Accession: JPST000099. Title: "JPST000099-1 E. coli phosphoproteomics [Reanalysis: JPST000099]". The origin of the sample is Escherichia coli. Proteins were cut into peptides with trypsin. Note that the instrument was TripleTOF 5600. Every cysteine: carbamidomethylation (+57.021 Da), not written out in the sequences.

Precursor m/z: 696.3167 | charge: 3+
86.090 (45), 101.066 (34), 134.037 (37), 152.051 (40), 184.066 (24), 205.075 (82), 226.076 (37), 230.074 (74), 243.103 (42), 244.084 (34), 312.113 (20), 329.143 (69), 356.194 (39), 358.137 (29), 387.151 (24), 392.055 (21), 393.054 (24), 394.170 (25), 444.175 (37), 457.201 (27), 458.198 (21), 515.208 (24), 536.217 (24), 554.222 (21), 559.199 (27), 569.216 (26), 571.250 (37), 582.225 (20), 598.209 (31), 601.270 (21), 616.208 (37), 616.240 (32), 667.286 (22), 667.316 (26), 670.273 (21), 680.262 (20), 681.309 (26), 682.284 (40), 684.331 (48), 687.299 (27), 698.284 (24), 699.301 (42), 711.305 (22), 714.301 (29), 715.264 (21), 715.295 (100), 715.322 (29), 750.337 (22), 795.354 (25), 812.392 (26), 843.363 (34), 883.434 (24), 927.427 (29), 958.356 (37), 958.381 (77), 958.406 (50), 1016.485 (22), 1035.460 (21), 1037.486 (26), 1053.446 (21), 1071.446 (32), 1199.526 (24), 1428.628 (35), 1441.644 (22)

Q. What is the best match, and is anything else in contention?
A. {"NDVDDGVQDIQNDVNQLAD": "99%"}

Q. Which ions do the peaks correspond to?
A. 230.07 b2 | 329.14 b3 | 444.18 b4 | 559.20 b5 | 715.30 b7 | 843.36 b8 | 958.38 b9 | 1071.45 b10 | 1199.53 b11 | 598.21 b6-H2O | 1053.45 b10-H2O | 687.30 a7 | 356.19 internal IQN | 358.14 internal QND | 387.15 internal VDDG

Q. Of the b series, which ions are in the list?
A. b2, b3, b4, b5, b7, b8, b9, b10 and b11.